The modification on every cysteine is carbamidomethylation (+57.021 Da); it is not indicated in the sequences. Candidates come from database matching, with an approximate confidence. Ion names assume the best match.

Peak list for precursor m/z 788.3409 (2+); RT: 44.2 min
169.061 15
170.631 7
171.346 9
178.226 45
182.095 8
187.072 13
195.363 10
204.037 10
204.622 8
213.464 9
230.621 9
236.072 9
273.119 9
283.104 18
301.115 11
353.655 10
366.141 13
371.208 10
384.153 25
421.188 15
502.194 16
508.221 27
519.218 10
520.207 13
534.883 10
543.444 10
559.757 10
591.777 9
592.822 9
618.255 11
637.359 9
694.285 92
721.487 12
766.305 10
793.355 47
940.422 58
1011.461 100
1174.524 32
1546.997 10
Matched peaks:
| m/z | ion |
|---|---|
| 169.061 | b2-H2O |
| 187.072 | b2 |
| 273.119 | a3 |
| 283.104 | b3-H2O |
| 301.115 | b3 |
| 384.153 | b4-H2O |
| 421.188 | y4 |
| 508.221 | y5 |
| 618.255 | b6-H2O |
| 694.285 | y7 |
| 766.305 | b7-NH3 |
| 793.355 | y8 |
| 940.422 | y9 |
| 1011.461 | y10 |
| 1174.524 | y11 |
Proposed peptide: EGNTYAFVGESGCGK, 99%
Formula: C66H98N18O25S
Calculated monoisotopic mass: 1574.6671 Da
Error: +0.1 ppm
Backbone bonds with an ion: 9 of 14
Source protein: Multidrug resistance protein 1, putative (PBANKA_1237800, A0A509ANP8)
Taxon: Plasmodium berghei
Precursor neutral mass: 1574.667 Da

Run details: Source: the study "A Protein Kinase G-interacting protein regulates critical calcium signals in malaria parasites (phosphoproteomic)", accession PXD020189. Source species: Plasmodium berghei ANKA. Sample details: strain: ANKA. Enzyme used for proteolysis: trypsin. The mass spectrometer was Orbitrap Fusion Lumos.